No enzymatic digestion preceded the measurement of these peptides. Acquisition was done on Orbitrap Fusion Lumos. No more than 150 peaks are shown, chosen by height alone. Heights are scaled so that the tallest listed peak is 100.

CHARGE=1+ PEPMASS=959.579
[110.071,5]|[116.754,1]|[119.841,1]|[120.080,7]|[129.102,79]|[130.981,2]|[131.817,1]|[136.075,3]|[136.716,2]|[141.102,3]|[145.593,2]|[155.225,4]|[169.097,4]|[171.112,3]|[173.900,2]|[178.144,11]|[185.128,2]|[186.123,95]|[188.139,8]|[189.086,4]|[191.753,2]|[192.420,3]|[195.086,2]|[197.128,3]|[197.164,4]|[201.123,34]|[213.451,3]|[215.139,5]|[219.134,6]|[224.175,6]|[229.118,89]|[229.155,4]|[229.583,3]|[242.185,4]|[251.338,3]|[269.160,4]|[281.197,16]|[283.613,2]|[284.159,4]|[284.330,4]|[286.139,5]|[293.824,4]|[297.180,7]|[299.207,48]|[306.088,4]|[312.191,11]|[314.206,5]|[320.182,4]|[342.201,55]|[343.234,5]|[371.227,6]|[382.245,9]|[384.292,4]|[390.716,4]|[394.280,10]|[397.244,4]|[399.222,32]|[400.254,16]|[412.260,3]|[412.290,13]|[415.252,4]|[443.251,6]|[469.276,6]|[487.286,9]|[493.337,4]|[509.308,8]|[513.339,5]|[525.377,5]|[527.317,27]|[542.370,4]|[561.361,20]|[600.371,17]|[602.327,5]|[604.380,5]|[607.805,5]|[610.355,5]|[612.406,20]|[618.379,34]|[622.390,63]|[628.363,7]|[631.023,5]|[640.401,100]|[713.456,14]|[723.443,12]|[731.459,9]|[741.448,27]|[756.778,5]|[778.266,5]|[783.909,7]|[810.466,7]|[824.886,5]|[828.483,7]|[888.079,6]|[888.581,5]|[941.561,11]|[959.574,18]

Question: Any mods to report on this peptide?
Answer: No reportable modification.

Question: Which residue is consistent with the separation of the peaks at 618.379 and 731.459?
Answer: Gap: 113.080 | Match: leucine or isoleucine (L/I) | Residue mass: 113.084

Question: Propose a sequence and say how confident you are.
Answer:
1) DLIGKLTSL - firm, 99%

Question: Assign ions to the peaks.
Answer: 219.134 -> y2; 320.182 -> y3; 561.361 -> y5; 618.379 -> y6; 731.459 -> y7; 229.118 -> b2; 342.201 -> b3; 399.222 -> b4; 527.317 -> b5; 640.401 -> b6; 741.448 -> b7; 828.483 -> b8; 415.252 -> y4-H2O; 600.371 -> y6-H2O; 713.456 -> y7-H2O; 509.308 -> b5-H2O; 622.390 -> b6-H2O; 723.443 -> b7-H2O; 810.466 -> b8-H2O; 201.123 -> a2; 314.206 -> a3; 371.227 -> a4; 612.406 -> a6; 941.561 -> prec-H2O; 959.574 -> prec; 171.112 -> int(IG); 186.123 -> int(GK); 189.086 -> int(TS); 197.128 -> int(LT-H2O); 215.139 -> int(LT); 242.185 -> int(KL); 299.207 -> int(IGK); 343.234 -> int(KLT); 400.254 -> int(GKLT); 412.290 -> int(LIGK)

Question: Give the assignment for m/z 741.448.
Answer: m/z 741.448, ion b7, the first 7 residues (DLIGKLT), charge 1+.

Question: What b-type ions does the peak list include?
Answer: b2, b3, b4, b5, b6, b7 and b8.

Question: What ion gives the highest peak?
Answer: m/z 640.401 is assigned as b6, that is, the first 6 residues (DLIGKL), charge 1+.

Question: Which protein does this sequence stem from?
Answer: CDK5 regulatory subunit-associated protein 3 (CDK5RAP3, Q96JB5), residues 407 to 415.